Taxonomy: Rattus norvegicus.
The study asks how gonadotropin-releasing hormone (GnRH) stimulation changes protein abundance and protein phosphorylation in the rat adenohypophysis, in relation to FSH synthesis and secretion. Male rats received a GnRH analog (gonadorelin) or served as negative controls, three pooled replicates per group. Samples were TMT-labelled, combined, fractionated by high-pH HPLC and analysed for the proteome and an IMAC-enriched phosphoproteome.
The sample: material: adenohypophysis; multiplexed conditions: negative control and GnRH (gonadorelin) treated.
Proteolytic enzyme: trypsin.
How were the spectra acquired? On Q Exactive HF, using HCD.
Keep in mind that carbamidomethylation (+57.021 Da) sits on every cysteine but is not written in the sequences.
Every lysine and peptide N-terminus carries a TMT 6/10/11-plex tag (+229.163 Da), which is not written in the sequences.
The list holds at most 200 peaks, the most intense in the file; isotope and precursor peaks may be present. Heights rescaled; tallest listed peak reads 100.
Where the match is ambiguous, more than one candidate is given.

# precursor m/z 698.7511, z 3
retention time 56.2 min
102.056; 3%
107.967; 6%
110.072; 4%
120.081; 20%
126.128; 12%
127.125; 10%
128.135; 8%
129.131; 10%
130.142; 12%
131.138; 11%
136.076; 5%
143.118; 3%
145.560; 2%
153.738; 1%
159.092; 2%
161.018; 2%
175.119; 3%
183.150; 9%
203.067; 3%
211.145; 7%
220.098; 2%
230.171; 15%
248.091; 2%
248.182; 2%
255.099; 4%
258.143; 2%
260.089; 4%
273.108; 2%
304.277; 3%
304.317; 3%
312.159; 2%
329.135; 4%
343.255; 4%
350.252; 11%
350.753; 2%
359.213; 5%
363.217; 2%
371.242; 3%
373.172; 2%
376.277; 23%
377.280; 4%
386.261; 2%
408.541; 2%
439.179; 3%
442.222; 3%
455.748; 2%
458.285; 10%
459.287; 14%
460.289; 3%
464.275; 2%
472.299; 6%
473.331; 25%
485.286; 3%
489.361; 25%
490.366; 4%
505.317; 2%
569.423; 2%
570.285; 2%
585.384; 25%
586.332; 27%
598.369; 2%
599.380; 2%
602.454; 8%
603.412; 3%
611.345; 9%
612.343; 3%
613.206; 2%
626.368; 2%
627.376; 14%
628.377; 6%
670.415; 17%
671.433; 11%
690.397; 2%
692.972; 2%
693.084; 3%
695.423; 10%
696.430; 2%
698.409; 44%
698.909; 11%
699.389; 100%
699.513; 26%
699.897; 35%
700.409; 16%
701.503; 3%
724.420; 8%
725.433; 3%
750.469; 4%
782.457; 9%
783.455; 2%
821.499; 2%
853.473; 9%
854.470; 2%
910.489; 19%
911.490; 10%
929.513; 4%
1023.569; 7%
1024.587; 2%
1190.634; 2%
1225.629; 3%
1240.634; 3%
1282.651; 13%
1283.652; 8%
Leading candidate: SFFIEGISDGIPLLK
Confidence: very strong
Close rivals: n/a
Precursor mass error: +6.5 ppm | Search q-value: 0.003 | Observed mass: 2093.231 Da | Order not fixed by the main ion series: S1-F2, S8-D9
Ion assignments: 376.277 [y1], 489.361 [y2], 602.454 [y3], 350.252 [y4^2], 464.275 [b2], 611.345 [b3], 724.420 [b4], 853.473 [b5], 910.489 [b6], 1023.569 [b7], 1225.629 [b9], 1282.651 [b10], 696.430 [a4], 693.084 [precursor-NH3^3], 258.143 [internal GIS], 260.089 [internal SDG], 373.172 [internal GISD], 102.056 [imm(E)], 120.081 [imm(F)], 230.171 [whole tag], 126.128 [reporter ion], 127.125 [reporter ion], 128.135 [reporter ion], 129.131 [reporter ion], 130.142 [reporter ion], 131.138 [reporter ion], 350.753 [y4^2 M+1], 377.280 [y1 M+1], 490.366 [y2 M+1], 612.343 [b3 M+1], 854.470 [b5 M+1], 911.490 [b6 M+1], 1283.652 [b10 M+1]